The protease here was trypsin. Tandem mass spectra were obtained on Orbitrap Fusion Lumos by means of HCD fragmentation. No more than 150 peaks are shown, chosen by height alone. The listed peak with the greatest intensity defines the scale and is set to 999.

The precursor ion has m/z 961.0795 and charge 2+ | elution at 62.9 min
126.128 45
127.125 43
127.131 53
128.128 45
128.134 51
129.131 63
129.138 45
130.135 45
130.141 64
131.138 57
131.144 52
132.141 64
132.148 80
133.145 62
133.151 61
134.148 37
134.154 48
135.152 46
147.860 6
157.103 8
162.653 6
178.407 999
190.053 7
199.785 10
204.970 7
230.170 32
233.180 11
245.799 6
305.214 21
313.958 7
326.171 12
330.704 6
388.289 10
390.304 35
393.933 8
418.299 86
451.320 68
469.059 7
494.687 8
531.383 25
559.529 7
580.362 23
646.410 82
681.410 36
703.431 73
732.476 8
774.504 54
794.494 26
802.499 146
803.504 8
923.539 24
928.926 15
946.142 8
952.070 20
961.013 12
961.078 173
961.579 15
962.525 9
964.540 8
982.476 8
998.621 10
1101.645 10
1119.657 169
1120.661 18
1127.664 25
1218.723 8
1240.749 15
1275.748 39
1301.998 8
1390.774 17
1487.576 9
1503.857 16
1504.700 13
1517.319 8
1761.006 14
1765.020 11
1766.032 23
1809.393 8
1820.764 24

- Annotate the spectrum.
  126.128  reporter
127.125  reporter
127.131  reporter
128.128  reporter
128.134  reporter
129.131  reporter
129.138  reporter
130.135  reporter
130.141  reporter
131.138  reporter
131.144  reporter
132.141  reporter
132.148  reporter
133.145  reporter
133.151  reporter
134.148  reporter
134.154  reporter
135.152  reporter
305.214  cleaved tag
326.171  PVE internal
390.304  a1
418.299  b1
451.320  y1
531.383  b2
580.362  y2
646.410  b3
681.410  y3
703.431  b4
774.504  a5
794.494  y4
802.499  b5
803.504  b5 isotope
923.539  y5
952.070  precursor-H2O^2+
961.078  precursor^2+
961.579  precursor^2+ isotope
998.621  b7
1101.645  y7-H2O
1119.657  y7
1120.661  y7 isotope
1127.664  b8
1218.723  y8
1240.749  b9
1275.748  y9
1390.774  y10
1503.857  y11

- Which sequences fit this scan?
  (tmtpro)-IIDGVPVEITEK(tmtpro)
Confidence: 0.99